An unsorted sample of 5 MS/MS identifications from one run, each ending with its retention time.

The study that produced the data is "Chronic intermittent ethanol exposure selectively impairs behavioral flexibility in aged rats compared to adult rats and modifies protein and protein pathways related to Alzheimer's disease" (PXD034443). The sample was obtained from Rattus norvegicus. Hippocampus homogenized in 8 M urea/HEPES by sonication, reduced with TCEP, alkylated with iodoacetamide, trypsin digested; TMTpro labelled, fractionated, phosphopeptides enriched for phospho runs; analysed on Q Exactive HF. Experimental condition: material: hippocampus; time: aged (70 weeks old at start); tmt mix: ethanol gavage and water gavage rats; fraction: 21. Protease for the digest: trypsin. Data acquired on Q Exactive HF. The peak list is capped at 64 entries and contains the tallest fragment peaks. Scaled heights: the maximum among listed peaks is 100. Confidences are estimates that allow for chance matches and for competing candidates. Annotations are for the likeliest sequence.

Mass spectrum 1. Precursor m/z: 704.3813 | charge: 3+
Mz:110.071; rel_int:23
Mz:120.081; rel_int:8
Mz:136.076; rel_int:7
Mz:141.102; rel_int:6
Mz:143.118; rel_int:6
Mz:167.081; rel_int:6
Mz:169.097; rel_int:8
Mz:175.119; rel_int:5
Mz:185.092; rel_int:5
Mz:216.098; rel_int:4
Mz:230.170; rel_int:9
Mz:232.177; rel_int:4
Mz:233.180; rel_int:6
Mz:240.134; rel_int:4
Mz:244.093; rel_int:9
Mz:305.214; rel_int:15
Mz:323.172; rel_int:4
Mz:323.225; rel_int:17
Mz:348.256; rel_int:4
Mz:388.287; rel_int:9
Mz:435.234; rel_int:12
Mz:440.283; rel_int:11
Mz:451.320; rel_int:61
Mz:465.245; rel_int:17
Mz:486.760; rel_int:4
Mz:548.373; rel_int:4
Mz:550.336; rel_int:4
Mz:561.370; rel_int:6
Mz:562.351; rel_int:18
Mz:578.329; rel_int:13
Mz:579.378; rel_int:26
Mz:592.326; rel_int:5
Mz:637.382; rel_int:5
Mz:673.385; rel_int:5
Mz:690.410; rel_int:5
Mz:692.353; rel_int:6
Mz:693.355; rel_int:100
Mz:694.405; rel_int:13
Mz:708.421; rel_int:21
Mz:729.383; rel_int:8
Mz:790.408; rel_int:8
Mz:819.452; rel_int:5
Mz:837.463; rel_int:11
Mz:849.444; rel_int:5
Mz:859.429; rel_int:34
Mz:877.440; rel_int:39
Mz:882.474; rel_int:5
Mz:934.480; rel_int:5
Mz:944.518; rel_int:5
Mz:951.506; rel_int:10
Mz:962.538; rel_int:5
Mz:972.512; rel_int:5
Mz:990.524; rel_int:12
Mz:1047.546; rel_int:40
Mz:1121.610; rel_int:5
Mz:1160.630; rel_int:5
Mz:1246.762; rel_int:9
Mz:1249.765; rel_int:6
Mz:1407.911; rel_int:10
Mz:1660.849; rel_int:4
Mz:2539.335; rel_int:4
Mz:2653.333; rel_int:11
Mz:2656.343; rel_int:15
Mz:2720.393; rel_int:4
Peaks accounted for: 167.081 -> int(PS-H2O), 185.092 -> int(PS), 216.098 -> int(NE-CO), 244.093 -> int(NE), 305.214 -> whole tag, 451.320 -> y1, 465.245 -> b1, 550.336 -> a2, 561.370 -> y2-H2O, 562.351 -> y2-NH3, 578.329 -> b2, 579.378 -> y2, 690.410 -> y3-H2O, 693.355 -> b3, 708.421 -> y3, 790.408 -> b4, 819.452 -> y4-H2O, 837.463 -> y4, 849.444 -> a5, 859.429 -> b5-H2O, 877.440 -> b5, 934.480 -> y5-NH3, 951.506 -> y5, 972.512 -> b6-H2O, 990.524 -> b6, 1047.546 -> b7, 1121.610 -> y7, 1160.630 -> b8
First choice: [+304.2071]-C[+57.0215]IDPSLGLNEEQK[+304.2071] - 99%
Eluted at 66.5 min

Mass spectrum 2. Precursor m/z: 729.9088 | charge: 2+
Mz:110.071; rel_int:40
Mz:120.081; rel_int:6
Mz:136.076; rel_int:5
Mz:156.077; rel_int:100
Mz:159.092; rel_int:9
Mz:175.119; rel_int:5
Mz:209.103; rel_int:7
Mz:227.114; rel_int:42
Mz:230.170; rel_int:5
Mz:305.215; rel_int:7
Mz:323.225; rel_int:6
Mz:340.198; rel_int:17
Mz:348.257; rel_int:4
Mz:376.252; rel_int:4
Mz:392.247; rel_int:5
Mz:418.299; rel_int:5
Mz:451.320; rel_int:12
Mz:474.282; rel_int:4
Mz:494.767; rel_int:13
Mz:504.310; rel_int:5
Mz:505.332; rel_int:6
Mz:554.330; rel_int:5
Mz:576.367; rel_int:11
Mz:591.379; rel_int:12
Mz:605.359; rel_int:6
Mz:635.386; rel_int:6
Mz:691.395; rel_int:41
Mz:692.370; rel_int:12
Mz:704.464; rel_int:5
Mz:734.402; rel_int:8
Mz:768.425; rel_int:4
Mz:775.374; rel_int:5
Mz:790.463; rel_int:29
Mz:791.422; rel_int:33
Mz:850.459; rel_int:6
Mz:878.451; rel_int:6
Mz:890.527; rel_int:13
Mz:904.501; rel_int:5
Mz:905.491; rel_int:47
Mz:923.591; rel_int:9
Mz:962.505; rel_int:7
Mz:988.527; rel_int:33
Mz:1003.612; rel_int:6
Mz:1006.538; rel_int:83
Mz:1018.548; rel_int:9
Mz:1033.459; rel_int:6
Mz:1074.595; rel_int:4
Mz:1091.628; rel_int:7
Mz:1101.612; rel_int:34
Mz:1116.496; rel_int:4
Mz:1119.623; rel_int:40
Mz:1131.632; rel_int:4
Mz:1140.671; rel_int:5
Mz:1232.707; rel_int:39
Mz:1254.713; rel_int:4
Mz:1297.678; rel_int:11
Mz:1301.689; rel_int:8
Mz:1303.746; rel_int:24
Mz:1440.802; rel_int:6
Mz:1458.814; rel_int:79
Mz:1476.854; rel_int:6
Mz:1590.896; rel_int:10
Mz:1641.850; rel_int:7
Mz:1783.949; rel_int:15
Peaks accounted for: 110.071 -> immonium H, 156.077 -> y1, 209.103 -> y2-H2O, 227.114 -> y2, 305.215 -> whole tag, 340.198 -> y3, 392.247 -> b1, 505.332 -> b2, 554.330 -> y5, 576.367 -> b3, 691.395 -> b4, 768.425 -> y7, 790.463 -> b5, 905.491 -> b6, 988.527 -> b7-H2O, 1006.538 -> b7, 1091.628 -> a8, 1101.612 -> b8-H2O, 1119.623 -> b8, 1232.707 -> b9, 1303.746 -> b10, 1458.814 -> parent
First choice: [+304.2071]-SLADVDTILAH - 99%
Eluted at 80.3 min

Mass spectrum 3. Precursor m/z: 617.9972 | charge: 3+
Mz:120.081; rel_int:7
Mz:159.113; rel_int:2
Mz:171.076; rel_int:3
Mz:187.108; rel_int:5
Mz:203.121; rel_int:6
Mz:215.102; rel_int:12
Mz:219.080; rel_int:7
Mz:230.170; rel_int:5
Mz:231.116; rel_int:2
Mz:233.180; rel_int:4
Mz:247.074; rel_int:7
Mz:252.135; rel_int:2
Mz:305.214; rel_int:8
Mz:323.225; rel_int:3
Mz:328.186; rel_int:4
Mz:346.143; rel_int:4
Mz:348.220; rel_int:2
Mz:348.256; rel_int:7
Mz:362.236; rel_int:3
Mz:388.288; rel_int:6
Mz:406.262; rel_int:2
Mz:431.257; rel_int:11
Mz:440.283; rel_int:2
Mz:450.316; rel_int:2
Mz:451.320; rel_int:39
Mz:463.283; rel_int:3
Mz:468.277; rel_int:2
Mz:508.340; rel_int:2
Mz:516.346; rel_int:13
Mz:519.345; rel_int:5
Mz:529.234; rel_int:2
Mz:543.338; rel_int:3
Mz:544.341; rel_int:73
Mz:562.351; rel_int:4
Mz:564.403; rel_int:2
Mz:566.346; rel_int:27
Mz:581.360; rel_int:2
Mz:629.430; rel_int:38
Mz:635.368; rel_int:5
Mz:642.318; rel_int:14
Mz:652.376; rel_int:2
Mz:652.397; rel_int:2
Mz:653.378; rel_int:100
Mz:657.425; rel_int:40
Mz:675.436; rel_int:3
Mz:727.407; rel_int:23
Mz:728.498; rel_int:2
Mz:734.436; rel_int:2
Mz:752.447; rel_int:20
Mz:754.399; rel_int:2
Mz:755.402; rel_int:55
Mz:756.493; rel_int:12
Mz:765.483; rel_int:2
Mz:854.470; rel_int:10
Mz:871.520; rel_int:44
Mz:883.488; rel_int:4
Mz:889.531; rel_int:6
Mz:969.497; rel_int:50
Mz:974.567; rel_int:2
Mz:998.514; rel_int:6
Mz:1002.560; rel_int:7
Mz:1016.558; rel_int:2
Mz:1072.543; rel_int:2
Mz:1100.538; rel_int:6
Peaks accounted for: 159.113 -> int(VS-CO), 187.108 -> int(VS), 203.121 -> int(MV-CO), 215.102 -> int(VD), 219.080 -> int(DM-CO), 231.116 -> int(MV), 247.074 -> int(DM), 305.214 -> whole tag, 328.186 -> int(IVD), 346.143 -> int(VDM), 362.236 -> b1, 431.257 -> b2-H3PO4, 451.320 -> y1, 529.234 -> b2, 544.341 -> b3-H3PO4, 566.346 -> y2, 635.368 -> y3-H2O, 642.318 -> b3, 653.378 -> y3, 657.425 -> b4-H3PO4, 727.407 -> a4, 734.436 -> y4-H2O, 752.447 -> y4, 755.402 -> b4, 756.493 -> b5-H3PO4, 854.470 -> b5, 871.520 -> b6-H3PO4, 883.488 -> y5, 969.497 -> b6, 998.514 -> y6, 1002.560 -> b7-H3PO4, 1072.543 -> a7, 1100.538 -> b7
First choice: [+304.2071]-GS[+79.9663]LIVDMVSDK[+304.2071] - 99%
Eluted at 97.9 min

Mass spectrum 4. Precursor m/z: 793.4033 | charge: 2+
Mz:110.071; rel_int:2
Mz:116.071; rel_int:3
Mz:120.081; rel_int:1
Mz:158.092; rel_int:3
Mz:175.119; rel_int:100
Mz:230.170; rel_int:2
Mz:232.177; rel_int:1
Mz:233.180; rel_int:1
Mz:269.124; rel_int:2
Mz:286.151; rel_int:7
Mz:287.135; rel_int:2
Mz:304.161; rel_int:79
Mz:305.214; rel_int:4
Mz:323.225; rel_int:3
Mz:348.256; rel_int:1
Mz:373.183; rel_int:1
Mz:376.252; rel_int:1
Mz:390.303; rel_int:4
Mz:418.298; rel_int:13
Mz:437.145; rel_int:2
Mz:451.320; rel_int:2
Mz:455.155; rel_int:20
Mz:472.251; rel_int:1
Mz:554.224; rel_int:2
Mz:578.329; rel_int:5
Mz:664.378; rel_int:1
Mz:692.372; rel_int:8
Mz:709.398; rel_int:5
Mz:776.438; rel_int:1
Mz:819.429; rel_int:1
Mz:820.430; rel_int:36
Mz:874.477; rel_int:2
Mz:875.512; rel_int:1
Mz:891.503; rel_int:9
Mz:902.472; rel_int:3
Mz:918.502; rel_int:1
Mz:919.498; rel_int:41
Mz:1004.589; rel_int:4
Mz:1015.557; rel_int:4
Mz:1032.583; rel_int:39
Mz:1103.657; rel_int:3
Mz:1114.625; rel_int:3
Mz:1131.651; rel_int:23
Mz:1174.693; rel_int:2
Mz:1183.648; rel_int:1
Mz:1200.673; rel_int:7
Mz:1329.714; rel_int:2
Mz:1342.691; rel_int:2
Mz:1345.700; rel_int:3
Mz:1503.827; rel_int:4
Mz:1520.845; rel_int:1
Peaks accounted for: 158.092 -> y1-NH3, 175.119 -> y1, 286.151 -> y2-H2O, 287.135 -> y2-NH3, 304.161 -> y2, 305.214 -> whole tag, 390.303 -> a1, 418.298 -> b1, 437.145 -> y3-H2O, 455.155 -> y3, 554.224 -> y4, 578.329 -> b2, 664.378 -> a3, 692.372 -> b3, 820.430 -> b4, 891.503 -> a5, 902.472 -> b5-NH3, 919.498 -> b5, 1004.589 -> a6, 1015.557 -> b6-NH3, 1032.583 -> b6, 1103.657 -> a7, 1114.625 -> b7-NH3, 1131.651 -> b7
First choice: [+304.2071]-IC[+57.0215]NQVLVC[+47.9847]ER - 90%
Eluted at 63.5 min

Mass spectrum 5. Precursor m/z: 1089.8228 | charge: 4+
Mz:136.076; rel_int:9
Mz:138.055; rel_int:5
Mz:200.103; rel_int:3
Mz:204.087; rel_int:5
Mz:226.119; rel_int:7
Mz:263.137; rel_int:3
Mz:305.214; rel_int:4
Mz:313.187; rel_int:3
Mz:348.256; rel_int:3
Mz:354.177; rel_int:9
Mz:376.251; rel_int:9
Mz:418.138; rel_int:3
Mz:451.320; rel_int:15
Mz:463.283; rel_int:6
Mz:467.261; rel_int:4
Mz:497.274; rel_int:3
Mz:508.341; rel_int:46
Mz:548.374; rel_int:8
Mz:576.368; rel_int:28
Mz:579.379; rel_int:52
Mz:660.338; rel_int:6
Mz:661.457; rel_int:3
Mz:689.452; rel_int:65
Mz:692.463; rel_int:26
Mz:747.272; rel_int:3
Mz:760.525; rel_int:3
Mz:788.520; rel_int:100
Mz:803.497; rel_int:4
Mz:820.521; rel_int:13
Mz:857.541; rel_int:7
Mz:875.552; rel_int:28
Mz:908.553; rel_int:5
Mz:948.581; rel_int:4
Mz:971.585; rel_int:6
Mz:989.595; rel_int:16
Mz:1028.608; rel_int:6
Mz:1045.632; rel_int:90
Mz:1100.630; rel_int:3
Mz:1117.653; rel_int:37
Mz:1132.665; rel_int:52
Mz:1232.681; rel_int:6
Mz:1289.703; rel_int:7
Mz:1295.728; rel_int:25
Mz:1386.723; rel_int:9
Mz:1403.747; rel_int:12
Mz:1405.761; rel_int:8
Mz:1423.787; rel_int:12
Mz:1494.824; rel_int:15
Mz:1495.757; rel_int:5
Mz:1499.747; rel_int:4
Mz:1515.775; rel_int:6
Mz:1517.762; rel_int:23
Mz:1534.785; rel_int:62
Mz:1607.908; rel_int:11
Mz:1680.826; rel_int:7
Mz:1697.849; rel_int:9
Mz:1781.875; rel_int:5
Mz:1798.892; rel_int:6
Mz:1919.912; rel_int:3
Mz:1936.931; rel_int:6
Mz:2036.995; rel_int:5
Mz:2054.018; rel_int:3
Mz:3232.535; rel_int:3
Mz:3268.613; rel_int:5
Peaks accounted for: 136.076 -> immonium Y, 200.103 -> int(AQ), 226.119 -> int(PQ), 263.137 -> int(VY), 305.214 -> whole tag, 313.187 -> int(LAQ), 348.256 -> a1, 354.177 -> int(PQQ), 376.251 -> b1, 418.138 -> int(N[+0.9840]GNM), 451.320 -> y1, 463.283 -> b2, 467.261 -> int(PQQL), 508.341 -> y2, 548.374 -> a3, 576.368 -> b3, 579.379 -> y3, 661.457 -> a4, 689.452 -> b4, 692.463 -> y4, 760.525 -> a5, 788.520 -> b5, 803.497 -> y5-NH3, 820.521 -> y5, 857.541 -> b6-H2O, 875.552 -> b6, 948.581 -> y6, 971.585 -> b7-H2O, 989.595 -> b7, 1028.608 -> y7-NH3, 1045.632 -> y7, 1100.630 -> b8-NH3, 1117.653 -> b8, 1132.665 -> y8, 1232.681 -> b9, 1289.703 -> b10, 1295.728 -> y9, 1386.723 -> b11-NH3, 1403.747 -> b11, 1423.787 -> y10, 1494.824 -> y11, 1517.762 -> b12-NH3, 1534.785 -> b12, 1607.908 -> y12, 1680.826 -> b13-NH3, 1697.849 -> b13, 1781.875 -> b14-NH3, 1798.892 -> b14, 2054.018 -> b17-H2O
First choice: [+304.2071]-ASLLVSNQN[+0.9840]GNMYTSSVYGSLASVLAQYSPQQLAGK[+304.2071] - 99%
Eluted at 105.2 min